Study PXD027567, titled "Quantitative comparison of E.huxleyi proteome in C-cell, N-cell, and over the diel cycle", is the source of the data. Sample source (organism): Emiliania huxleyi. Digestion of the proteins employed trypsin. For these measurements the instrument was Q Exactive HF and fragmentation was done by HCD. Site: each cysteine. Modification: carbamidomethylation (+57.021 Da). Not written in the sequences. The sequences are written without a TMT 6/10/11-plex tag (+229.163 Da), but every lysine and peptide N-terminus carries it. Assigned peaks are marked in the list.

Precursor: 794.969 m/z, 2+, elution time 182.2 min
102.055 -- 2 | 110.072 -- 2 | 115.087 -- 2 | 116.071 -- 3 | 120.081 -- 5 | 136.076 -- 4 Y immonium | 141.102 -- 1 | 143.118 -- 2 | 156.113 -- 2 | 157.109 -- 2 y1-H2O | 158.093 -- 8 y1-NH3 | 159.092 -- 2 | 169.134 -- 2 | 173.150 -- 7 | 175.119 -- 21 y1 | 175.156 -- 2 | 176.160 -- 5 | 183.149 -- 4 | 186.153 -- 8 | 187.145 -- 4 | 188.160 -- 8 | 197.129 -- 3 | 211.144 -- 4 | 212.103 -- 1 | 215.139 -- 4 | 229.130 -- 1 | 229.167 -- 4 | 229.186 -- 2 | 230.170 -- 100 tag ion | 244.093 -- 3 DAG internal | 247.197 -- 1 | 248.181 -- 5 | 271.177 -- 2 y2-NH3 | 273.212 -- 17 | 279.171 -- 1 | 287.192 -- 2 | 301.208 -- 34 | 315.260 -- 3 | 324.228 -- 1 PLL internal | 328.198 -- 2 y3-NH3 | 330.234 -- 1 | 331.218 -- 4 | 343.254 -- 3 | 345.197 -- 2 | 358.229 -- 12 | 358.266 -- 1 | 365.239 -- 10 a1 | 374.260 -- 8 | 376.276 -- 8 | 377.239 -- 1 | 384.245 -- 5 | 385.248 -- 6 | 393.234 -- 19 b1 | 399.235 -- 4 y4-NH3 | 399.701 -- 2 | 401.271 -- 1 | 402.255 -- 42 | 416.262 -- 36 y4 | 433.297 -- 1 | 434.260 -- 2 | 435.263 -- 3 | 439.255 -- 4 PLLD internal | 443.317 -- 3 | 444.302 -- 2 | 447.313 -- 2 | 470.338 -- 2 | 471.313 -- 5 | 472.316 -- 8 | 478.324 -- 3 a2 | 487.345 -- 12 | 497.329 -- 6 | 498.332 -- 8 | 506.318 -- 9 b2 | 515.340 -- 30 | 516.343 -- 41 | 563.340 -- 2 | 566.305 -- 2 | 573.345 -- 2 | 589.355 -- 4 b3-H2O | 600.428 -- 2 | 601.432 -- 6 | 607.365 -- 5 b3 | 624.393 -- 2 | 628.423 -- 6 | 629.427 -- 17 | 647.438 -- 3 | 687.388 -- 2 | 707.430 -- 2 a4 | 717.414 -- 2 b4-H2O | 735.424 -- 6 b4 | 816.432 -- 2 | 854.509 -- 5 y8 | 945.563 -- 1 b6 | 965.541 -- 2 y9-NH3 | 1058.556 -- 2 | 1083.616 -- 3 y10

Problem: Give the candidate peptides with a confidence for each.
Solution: YLTQPLLDAGLR
Posterior probability: 0.99

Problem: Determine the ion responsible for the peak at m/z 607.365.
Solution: The signal at m/z 607.365 corresponds to b3, namely the first 3 residues (YLT), charge 1+.

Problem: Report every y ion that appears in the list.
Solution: y1, y4, y8 and y10.

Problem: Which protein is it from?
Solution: AB hydrolase-1 domain-containing protein (EMIHUDRAFT_440689, R1FRS8), residues 212 to 223.

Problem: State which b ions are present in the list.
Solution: b1, b2, b3, b4 and b6.